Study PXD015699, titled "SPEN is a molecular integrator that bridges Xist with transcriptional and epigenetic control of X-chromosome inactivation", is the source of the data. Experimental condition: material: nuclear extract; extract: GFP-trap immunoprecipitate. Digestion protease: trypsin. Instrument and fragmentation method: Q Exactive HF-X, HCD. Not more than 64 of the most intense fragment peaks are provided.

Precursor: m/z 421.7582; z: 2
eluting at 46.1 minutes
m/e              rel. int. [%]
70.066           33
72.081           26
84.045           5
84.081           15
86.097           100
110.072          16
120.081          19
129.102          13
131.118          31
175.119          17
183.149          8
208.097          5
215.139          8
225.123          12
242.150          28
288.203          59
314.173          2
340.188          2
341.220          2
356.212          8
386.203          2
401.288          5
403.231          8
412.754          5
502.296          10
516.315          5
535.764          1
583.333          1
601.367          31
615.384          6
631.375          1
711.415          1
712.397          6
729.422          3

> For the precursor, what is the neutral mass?
First m/z − 1.00728, then × 2: 841.502 Da.

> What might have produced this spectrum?
1. LQVVDLR 0.99

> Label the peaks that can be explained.
175.119 → y1
288.203 → y2
403.231 → y3
502.296 → y4
601.367 → y5
729.422 → y6
242.150 → b2
341.220 → b3
386.203 → y3-NH3
711.415 → y6-H2O
712.397 → y6-NH3
356.212 → y6-H2O^2
225.123 → b2-NH3
412.754 → parent-H2O^2
314.173 → int. VVD
72.081 → Imm-V
84.045 → Imm-Q-NH3
86.097 → Imm-L/I